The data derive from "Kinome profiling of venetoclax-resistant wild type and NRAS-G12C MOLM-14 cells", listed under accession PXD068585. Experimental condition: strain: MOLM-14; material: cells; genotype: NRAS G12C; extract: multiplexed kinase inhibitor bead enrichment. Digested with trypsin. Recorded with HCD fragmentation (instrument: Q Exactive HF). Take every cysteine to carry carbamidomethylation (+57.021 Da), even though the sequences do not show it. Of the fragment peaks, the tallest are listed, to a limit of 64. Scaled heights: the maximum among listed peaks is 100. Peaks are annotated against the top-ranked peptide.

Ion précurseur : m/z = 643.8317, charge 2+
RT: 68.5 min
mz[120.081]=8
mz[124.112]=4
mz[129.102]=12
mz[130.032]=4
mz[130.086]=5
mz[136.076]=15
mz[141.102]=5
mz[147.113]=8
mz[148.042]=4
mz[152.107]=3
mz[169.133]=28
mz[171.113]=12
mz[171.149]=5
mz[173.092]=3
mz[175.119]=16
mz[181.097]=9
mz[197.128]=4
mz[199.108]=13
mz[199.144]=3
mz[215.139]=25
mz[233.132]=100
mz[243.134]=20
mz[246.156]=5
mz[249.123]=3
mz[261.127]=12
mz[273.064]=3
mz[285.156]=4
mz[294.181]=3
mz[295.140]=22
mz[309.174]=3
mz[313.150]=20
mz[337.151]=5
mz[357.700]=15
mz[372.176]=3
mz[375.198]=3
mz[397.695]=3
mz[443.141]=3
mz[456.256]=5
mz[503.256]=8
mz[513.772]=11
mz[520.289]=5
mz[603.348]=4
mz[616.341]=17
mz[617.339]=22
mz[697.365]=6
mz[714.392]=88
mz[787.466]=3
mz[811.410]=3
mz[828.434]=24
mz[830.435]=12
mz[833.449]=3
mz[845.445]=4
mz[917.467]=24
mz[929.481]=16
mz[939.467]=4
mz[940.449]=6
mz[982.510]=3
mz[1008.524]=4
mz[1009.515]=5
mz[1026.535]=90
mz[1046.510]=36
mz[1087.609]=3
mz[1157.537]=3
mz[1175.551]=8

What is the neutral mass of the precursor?
First m/z − 1.00728, then × 2: 1285.649 Da.

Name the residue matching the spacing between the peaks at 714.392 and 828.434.
The gap equals 114.042 and corresponds to asparagine (N), which has a residue mass of 114.043.

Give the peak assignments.
y1+ +R at 175.12, y4+ +PTF at 520.29, y5+ +P at 617.34, y5++ at 309.17, y6+ +P at 714.39, y6++ at 357.70, y7+ +N at 828.43, y8+ +T at 929.48, y9+ +P at 1026.54, y9++ at 513.77, b2+ +M(ox)I at 261.13, y4-NH3+ at 503.26, y6-NH3+ at 697.37, y7-NH3+ at 811.41, y9-H2O+ at 1008.52, y9-NH3+ at 1009.52, b2-CH4SO+ at 197.13, b3-CH4SO+ at 294.18, a2+ at 233.13, internal PT-CO at 171.11, internal PT-H2O at 181.10, internal PT at 199.11, internal TF at 249.12, internal PTN-H2O at 295.14, internal PTN at 313.15, immonium F at 120.08

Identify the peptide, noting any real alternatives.
M(ox)IPTNPPPTFR
Conf.: 99%

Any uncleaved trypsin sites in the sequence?
None.

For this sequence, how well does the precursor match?
Taking 643.8317 as the calculated m/z, the error equals 0.0 ppm.